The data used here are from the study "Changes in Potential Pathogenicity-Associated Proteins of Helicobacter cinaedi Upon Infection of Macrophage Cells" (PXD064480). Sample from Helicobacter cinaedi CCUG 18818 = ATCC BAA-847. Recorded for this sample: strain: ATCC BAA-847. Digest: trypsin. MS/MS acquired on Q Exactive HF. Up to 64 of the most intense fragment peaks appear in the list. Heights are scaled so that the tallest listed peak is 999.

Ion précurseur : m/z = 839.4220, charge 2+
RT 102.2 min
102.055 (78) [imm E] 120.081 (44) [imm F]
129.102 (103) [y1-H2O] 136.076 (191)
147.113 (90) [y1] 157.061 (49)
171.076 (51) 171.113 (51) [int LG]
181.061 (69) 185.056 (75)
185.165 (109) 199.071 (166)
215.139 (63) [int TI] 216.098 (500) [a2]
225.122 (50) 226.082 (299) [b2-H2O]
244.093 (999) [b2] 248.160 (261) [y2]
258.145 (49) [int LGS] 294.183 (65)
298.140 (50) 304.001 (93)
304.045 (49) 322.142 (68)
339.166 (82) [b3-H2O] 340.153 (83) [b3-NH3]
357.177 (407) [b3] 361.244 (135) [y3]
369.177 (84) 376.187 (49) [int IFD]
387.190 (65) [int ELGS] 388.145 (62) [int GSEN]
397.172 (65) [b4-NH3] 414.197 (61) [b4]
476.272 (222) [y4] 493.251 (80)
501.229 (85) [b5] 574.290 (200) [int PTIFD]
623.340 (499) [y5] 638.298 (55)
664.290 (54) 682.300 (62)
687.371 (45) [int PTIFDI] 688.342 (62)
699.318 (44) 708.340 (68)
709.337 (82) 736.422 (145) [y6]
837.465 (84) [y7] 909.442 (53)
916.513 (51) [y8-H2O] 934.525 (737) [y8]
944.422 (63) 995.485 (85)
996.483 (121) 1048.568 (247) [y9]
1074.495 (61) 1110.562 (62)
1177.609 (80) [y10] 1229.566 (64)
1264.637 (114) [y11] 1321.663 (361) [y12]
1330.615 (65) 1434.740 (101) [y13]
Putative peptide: NELGSENPTIFDITK (99%)
Modifications: none
Bonds covered: 13 of 14
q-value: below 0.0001
Protein match: site-specific DNA-methyltransferase (adenine-specific) (HCBAA847_1430, A0AAI8MMX6)
Protein positions: 463-477
Species: Helicobacter cinaedi
Observed mass: 1676.829 Da
Residues the ladder does not order: N1-E2